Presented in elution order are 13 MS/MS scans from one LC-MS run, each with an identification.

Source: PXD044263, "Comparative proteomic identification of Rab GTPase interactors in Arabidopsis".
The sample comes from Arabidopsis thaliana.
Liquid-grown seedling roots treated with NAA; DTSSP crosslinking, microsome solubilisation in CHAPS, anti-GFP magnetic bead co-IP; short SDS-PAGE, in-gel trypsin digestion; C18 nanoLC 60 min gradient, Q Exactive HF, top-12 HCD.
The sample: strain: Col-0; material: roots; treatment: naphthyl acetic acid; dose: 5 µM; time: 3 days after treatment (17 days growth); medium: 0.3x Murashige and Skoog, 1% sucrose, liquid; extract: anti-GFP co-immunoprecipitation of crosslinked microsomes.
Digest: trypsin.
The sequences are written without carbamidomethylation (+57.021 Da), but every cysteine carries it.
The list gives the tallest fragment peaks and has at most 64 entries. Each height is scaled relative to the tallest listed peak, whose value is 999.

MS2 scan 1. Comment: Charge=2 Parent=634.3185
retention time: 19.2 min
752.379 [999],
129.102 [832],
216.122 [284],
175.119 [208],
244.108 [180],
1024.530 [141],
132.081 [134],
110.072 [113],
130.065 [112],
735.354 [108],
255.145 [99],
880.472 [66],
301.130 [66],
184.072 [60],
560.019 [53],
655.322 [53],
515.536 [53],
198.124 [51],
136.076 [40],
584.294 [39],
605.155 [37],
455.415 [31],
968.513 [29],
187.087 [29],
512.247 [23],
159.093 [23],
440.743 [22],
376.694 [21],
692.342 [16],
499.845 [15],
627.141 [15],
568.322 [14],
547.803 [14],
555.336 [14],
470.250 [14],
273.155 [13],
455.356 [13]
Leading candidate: GWGSKPANASHR
Posterior probability: 99%
Could also be: none close
Matched peaks: y1 at 175.119, y4 at 470.250, y5 at 584.294, y6 at 655.322, y7 at 752.379, y7(2+) at 376.694, y8 at 880.472, y8(2+) at 440.743, y10 at 1024.530, b2 at 244.108, b3 at 301.130, y7-NH3 at 735.354, internal-GSK-H2O at 255.145, internal-GSK at 273.155, imm(H) at 110.072, imm(W) at 159.093

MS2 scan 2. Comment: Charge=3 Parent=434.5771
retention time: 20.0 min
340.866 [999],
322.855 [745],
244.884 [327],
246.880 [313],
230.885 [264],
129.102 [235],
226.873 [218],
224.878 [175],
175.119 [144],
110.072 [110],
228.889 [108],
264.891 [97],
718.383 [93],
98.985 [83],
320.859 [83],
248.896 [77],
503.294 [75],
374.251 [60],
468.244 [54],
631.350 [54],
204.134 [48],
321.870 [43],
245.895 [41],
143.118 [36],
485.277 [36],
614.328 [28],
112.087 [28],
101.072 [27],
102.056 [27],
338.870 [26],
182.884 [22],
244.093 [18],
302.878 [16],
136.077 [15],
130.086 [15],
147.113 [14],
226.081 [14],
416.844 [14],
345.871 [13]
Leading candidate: KIENVSQEAKR
Posterior probability: 90%
Could also be: none close
Matched peaks: y1 at 175.119, y3 at 374.251, y4 at 503.294, y5 at 631.350, y6 at 718.383, b4 at 485.277, y5-NH3 at 614.328, b4-NH3 at 468.244, imm(Q) at 101.072, imm(E) at 102.056, imm(R-NH3) at 112.087

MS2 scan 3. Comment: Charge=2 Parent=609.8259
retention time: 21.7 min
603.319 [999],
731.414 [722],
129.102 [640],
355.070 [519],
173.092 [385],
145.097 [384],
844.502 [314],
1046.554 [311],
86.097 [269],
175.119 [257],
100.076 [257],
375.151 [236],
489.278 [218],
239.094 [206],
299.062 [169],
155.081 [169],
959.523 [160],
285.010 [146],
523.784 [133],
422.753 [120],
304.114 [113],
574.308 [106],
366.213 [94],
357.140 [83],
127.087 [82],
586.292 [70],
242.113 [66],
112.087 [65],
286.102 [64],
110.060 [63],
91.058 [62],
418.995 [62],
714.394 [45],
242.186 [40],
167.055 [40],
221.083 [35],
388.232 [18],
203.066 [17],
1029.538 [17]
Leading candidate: ATSDLKNTNVR
Posterior probability: 99%
Could also be: none close
Matched peaks: y1 at 175.119, y3 at 388.232, y4 at 489.278, y5 at 603.319, y6 at 731.414, y6(2+) at 366.213, y7 at 844.502, y7(2+) at 422.753, y8 at 959.523, y9 at 1046.554, y9(2+) at 523.784, y10(2+) at 574.308, b2 at 173.092, b4 at 375.151, y5-NH3 at 586.292, y6-NH3 at 714.394, y9-NH3 at 1029.538, b2-H2O at 155.081, b3-H2O at 242.113, b4-H2O at 357.140, a2 at 145.097, internal-SD at 203.066, internal-LK at 242.186, internal-TSD-H2O at 286.102, internal-TSD at 304.114, imm(L/I) at 86.097, imm(R-NH3) at 112.087

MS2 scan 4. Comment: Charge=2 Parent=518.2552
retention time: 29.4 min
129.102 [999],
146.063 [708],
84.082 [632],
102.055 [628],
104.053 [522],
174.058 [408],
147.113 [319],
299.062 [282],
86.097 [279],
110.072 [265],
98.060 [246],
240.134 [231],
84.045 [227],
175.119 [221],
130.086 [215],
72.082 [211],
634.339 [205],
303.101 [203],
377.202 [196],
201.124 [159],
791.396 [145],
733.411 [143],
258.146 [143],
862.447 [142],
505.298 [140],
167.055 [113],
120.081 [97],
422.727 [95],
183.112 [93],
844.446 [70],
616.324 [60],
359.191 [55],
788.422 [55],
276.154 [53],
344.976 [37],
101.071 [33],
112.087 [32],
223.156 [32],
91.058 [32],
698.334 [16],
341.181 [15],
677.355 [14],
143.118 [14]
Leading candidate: [Acetyl]-MEVEKTEK
Posterior probability: 99%
Could also be: none close
Matched peaks: y1 at 147.113, y2 at 276.154, y3 at 377.202, y4 at 505.298, y5 at 634.339, y6 at 733.411, y7 at 862.447, b1 at 174.058, b2 at 303.101, y1-H2O at 129.102, y1-NH3 at 130.086, y2-H2O at 258.146, y3-H2O at 359.191, y5-H2O at 616.324, y7-H2O at 844.446, y7-H2O(2+) at 422.727, a1 at 146.063, imm(V) at 72.082, imm(E-H2O) at 84.045, imm(K-NH3) at 84.082, imm(E) at 102.055, imm(M) at 104.053

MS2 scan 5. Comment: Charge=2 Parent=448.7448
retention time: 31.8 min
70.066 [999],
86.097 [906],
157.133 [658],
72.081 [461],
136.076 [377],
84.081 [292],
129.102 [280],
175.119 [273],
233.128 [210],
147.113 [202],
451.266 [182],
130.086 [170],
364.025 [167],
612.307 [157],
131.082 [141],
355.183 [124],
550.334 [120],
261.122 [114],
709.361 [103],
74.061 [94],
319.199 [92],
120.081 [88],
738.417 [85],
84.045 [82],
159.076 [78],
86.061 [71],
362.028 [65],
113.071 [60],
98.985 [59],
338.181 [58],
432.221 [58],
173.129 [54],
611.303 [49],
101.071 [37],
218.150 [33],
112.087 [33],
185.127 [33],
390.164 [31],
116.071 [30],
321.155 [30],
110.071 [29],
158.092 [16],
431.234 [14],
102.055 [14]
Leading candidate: GTSTVLYR
Posterior probability: 99%
Could also be: none close
Matched peaks: y1 at 175.119, y2 at 338.181, y3 at 451.266, y4 at 550.334, y6 at 738.417, b2 at 159.076, y1-NH3 at 158.092, y2-NH3 at 321.155, a2 at 131.082, imm(V) at 72.081, imm(T) at 74.061, imm(L/I) at 86.097, imm(R-NH3) at 112.087, imm(Y) at 136.076

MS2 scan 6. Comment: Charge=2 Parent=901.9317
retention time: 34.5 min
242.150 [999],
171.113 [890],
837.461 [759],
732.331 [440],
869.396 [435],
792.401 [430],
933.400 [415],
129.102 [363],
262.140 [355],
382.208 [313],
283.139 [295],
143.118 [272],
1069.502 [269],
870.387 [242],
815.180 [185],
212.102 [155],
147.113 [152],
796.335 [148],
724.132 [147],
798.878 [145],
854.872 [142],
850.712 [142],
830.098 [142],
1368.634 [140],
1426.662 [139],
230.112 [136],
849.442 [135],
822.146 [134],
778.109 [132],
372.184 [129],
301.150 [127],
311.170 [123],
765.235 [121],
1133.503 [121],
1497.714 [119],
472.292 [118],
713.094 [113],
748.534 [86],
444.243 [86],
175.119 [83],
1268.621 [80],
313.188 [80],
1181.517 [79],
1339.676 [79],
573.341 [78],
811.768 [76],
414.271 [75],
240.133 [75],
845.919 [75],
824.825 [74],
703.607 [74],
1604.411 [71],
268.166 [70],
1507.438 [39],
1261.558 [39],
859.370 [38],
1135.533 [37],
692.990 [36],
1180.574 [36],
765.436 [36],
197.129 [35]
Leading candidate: VAAASAAQSLHCQM[Oxidation]VDK
Posterior probability: 99%
Could also be: none close
Matched peaks: y1 at 147.113, y2 at 262.140, y6 at 796.335, y7 at 933.400, y9 at 1133.503, y10 at 1261.558, b2 at 171.113, b3 at 242.150, b4 at 313.188, y1-H2O at 129.102, y4-CH4SO at 444.243, y6-CH4SO at 732.331, y7-CH4SO at 869.396, y14-CH4SO at 1497.714, b5-H2O at 382.208, a2 at 143.118, internal-AAS-H2O at 212.102, internal-AAS at 230.112, internal-AAAS at 301.150

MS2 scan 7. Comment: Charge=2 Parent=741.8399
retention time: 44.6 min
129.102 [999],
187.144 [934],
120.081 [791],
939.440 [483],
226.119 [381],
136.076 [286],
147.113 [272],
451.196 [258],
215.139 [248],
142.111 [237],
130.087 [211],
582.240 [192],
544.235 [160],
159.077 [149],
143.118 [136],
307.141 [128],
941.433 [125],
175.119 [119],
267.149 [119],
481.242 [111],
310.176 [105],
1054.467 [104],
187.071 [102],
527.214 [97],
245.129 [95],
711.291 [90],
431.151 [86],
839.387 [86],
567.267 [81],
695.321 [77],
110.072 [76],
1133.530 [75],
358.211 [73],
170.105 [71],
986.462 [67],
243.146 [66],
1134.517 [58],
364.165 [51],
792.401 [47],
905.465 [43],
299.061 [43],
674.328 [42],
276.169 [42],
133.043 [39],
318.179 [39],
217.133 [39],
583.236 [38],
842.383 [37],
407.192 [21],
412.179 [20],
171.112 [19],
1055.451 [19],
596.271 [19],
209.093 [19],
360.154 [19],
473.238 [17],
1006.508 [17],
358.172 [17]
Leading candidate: DANKDPFLMSGCK
Posterior probability: 99%
Could also be: none close
Matched peaks: y1 at 147.113, y2 at 307.141, y3 at 364.165, y4 at 451.196, y5 at 582.240, y6 at 695.321, y7 at 842.383, y8 at 939.440, y9 at 1054.467, b2 at 187.071, b5 at 544.235, y1-H2O at 129.102, y1-NH3 at 130.087, b4-NH3 at 412.179, b5-NH3 at 527.214, a2 at 159.077, internal-NKD at 358.172, internal-PFL at 358.211, internal-DPF at 360.154, internal-DPFL at 473.238, imm(F) at 120.081, imm(C(cam)) at 133.043

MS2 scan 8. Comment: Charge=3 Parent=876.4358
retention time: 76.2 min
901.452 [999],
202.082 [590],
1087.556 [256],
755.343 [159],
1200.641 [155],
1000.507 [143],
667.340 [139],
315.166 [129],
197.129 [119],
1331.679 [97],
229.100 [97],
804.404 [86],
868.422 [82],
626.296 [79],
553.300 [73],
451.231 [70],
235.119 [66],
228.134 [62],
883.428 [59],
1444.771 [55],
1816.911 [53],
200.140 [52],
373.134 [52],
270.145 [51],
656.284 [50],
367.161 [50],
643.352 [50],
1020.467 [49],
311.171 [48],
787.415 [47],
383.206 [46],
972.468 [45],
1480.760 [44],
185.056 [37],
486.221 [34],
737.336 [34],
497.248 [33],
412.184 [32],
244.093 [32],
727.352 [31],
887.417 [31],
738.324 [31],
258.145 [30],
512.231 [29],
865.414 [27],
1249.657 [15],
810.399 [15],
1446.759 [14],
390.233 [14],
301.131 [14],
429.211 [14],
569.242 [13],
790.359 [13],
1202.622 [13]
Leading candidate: SNLNPVWNEELMLSVPHNYGSVK
Posterior probability: 99%
Could also be: none close
Matched peaks: y4 at 390.233, y5 at 553.300, y6 at 667.340, y7 at 804.404, y8 at 901.452, y8(2+) at 451.231, y10 at 1087.556, y11 at 1200.641, y12 at 1331.679, y13 at 1444.771, y14(2+) at 787.415, y16 at 1816.911, b2 at 202.082, b3 at 315.166, b4 at 429.211, b2-NH3 at 185.056, b4-NH3 at 412.184, b17-NH3(2+) at 972.468, internal-PV at 197.129, internal-NL-CO at 200.140, internal-NL at 228.134, internal-PH at 235.119, internal-NE at 244.093, internal-WN at 301.131, internal-NPV at 311.171, internal-NEE at 373.134, internal-PVW at 383.206, internal-NEEL at 486.221, internal-PVWNE at 626.296, internal-PHNYGS at 656.284, internal-PVWNEE at 755.343

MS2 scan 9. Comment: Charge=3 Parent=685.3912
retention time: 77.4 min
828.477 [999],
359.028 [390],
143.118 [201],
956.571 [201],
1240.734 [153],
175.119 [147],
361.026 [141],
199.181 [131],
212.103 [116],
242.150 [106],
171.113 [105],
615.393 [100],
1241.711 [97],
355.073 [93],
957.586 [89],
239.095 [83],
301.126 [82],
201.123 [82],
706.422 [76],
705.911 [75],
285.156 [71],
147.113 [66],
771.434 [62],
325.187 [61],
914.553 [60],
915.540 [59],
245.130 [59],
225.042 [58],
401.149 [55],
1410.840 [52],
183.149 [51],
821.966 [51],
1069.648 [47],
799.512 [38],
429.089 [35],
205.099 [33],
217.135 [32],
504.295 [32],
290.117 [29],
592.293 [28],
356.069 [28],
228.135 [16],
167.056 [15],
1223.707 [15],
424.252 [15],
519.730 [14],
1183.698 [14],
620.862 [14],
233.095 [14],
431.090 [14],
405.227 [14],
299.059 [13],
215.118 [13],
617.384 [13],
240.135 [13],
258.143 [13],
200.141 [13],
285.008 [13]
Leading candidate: GIIQTMGLGNLKPNIVVMR
Posterior probability: 99%
Could also be: none close
Matched peaks: y1 at 175.119, y3 at 405.227, y4 at 504.295, y5 at 617.384, y7 at 828.477, y8 at 956.571, y9 at 1069.648, y10 at 1183.698, y11 at 1240.734, y11(2+) at 620.862, y13 at 1410.840, y13(2+) at 705.911, y14(2+) at 771.434, y15(2+) at 821.966, b2 at 171.113, y11-NH3 at 1223.707, a2 at 143.118, internal-NL-CO at 200.141, internal-TM-CO at 205.099, internal-PN at 212.103, internal-NL at 228.135, internal-TM at 233.095, internal-IQ at 242.150, internal-LGN at 285.156, internal-TMG at 290.117, internal-PNI at 325.187

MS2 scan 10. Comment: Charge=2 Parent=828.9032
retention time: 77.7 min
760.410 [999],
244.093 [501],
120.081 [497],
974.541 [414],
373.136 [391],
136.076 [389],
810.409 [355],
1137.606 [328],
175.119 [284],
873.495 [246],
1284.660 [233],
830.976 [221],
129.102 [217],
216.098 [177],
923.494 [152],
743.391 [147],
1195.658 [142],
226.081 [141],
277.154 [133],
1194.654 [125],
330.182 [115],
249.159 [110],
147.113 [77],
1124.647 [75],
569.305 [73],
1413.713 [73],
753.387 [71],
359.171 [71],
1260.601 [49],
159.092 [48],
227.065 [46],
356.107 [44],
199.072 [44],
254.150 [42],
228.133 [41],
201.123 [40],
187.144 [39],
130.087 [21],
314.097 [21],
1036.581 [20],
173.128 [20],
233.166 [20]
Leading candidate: NEEFYTLPFNLNR
Posterior probability: 99%
Could also be: none close
Matched peaks: y1 at 175.119, y6 at 760.410, y7 at 873.495, y8 at 974.541, y9 at 1137.606, y9(2+) at 569.305, y11 at 1413.713, b2 at 244.093, b3 at 373.136, b2-H2O at 226.081, b2-NH3 at 227.065, b3-NH3 at 356.107, a2 at 216.098, internal-NL at 228.133, internal-PFN at 359.171, imm(F) at 120.081, imm(Y) at 136.076

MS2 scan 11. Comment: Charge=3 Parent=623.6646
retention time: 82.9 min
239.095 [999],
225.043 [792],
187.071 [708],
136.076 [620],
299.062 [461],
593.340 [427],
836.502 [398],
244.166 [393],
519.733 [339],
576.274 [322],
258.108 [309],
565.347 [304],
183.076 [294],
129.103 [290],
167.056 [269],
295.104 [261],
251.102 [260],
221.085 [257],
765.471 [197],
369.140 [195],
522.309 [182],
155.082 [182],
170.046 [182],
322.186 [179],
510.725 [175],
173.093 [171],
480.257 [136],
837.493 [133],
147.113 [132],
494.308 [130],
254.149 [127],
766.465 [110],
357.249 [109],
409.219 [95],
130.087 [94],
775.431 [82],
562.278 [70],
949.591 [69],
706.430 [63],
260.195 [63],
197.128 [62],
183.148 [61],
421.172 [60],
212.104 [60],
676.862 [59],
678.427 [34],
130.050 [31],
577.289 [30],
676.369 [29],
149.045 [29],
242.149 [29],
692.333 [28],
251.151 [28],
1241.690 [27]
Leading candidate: EAGEIQEYLASLAHLPK
Posterior probability: 99%
Could also be: none close
Matched peaks: y1 at 147.113, y2 at 244.166, y3 at 357.249, y4 at 494.308, y5 at 565.347, y6 at 678.427, y7 at 765.471, y8 at 836.502, y9 at 949.591, y11 at 1241.690, b3 at 258.108, y1-H2O at 129.103, y1-NH3 at 130.087, y12-H2O(2+) at 676.369, y12-NH3(2+) at 676.862, b2-H2O at 183.076, b4-H2O at 369.140, a2 at 173.093, internal-LAH at 322.186, internal-SLAH at 409.219, internal-QEY at 421.172, imm(Y) at 136.076

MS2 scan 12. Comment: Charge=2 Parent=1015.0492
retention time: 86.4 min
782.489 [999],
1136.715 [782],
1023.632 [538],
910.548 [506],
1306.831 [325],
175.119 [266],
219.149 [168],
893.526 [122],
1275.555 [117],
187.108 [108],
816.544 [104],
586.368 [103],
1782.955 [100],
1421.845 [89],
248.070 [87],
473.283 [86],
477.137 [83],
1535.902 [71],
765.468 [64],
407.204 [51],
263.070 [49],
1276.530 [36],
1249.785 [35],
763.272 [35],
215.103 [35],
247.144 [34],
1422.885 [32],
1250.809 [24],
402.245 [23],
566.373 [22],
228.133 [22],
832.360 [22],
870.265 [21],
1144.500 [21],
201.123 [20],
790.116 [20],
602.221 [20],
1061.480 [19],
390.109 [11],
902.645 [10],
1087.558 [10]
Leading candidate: FVSCNDGILLQPVLANLR
Posterior probability: 99%
Could also be: none close
Matched peaks: y1 at 175.119, y3 at 402.245, y4 at 473.283, y5 at 586.368, y7 at 782.489, y8 at 910.548, y9 at 1023.632, y10 at 1136.715, y12 at 1306.831, y13 at 1421.845, y14 at 1535.902, y16 at 1782.955, b2 at 247.144, y7-NH3 at 765.468, y8-NH3 at 893.526, b7-NH3 at 763.272, a2 at 219.149, internal-VS at 187.108, internal-NL at 228.133, internal-SC at 248.070, internal-CND at 390.109, internal-SCND at 477.137

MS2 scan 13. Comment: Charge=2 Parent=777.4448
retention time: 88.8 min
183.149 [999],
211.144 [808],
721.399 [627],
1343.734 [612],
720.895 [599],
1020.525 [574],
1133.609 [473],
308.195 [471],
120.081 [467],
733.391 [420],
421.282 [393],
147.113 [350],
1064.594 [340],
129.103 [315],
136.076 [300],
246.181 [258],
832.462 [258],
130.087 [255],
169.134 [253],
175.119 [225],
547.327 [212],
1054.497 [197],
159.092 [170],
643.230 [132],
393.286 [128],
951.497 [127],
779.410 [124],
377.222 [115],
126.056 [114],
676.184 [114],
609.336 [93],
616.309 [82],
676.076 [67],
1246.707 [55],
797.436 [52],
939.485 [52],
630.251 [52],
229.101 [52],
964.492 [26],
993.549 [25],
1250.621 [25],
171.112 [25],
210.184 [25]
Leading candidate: IPPIIGMVGEGLMVK
Posterior probability: 99%
Could also be: none close
Matched peaks: y1 at 147.113, y2 at 246.181, y3 at 377.222, y5 at 547.327, y7 at 733.391, y8 at 832.462, y10 at 1020.525, y11 at 1133.609, y12 at 1246.707, y13 at 1343.734, y14(2+) at 720.895, b2 at 211.144, b3 at 308.195, b4 at 421.282, b11 at 1064.594, y1-H2O at 129.103, y1-NH3 at 130.087, a2 at 183.149, a4 at 393.286, internal-IG at 171.112, y14(2+) 13C at 721.399